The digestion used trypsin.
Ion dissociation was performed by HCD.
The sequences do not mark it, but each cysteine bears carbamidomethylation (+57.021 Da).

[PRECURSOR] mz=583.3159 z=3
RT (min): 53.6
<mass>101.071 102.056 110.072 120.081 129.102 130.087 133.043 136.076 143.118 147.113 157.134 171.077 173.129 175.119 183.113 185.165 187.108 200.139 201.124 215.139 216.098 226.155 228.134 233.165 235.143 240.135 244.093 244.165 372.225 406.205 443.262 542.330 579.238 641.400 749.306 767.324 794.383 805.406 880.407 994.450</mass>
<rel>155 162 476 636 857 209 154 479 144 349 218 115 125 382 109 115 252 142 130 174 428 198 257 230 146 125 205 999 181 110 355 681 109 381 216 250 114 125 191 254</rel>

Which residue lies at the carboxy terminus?
It is lysine (K).

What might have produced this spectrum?
1. KEM[Oxidation]SSSTLNLVVAGAPK: 0.99

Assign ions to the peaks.
102.056 → imm. E
129.102 → y1-H2O
130.087 → y1-NH3
147.113 → y1
226.155 → y2-H2O
228.134 → int VAG
240.135 → b2-H2O
244.165 → y2
372.225 → y4
443.262 → y5
542.330 → y6
641.400 → y7
749.306 → b7-H2O
767.324 → b7
880.407 → b8
994.450 → b9

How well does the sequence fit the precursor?
Error in ppm: +4.2 (calculated m/z 583.3135).